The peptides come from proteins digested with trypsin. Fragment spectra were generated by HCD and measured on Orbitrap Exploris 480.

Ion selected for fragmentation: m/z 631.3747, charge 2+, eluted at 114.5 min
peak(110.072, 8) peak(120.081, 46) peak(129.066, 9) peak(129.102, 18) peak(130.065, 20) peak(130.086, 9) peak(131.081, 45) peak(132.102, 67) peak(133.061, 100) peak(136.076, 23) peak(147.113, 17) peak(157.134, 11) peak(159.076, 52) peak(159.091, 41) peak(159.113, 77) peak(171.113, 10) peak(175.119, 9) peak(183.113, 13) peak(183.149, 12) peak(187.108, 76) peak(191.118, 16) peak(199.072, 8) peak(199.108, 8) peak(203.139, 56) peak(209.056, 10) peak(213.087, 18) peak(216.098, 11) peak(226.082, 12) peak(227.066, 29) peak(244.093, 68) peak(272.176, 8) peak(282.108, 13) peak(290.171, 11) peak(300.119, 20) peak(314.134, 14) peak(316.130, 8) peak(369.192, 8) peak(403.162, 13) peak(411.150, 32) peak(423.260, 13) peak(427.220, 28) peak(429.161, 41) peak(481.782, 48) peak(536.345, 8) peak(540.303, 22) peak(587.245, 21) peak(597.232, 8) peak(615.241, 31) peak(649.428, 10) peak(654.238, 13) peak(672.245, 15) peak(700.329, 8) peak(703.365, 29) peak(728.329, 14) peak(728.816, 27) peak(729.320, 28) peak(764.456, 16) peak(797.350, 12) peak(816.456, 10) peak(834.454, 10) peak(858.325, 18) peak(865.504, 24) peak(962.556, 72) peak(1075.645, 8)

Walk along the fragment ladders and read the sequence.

Precursor (2+) at m/z 631.3747: neutral mass 1260.735 Da.

From a start of water plus a proton (19.018), the y ions read from the C-terminal end:
y1 147.113: +128.095 = K
y3 423.260: +276.147 = possibly L/I + Y
y4 536.345: +113.085 = L/I
y5 649.428: +113.083 = L/I
y6 764.456: +115.028 = D
y7 865.504: +101.048 = T
y8 962.556: +97.052 = P
y9 1075.645: +113.089 = L/I
Subtracting the last y ion from MH+: 186.10 = possibly W, or S + V

Sequence with mass gaps: [186.10]LPTDLL[276.147]K. L stands for leucine or isoleucine, which have the same mass.

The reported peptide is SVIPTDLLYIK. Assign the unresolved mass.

186.10: SV, 186.100 by calculation
276.147: YI, 276.147 by calculation
The peptide's calculated mass is 1260.733 Da.

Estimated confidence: 0.99
Labelled peaks: 159.113 a2, 187.108 b2, 962.556 y8, 481.782 y8²⁺, 703.365 PTDLLY internal, 427.220 IPTD internal, 865.504 y7, 136.076 immonium Y, 540.303 PTDLL internal, 129.102 y1-H2O, 147.113 y1, 764.456 y6, 314.134 PTD internal, 423.260 y3, 649.428 y5, 130.086 y1-NH3, 1075.645 y9, 536.345 y4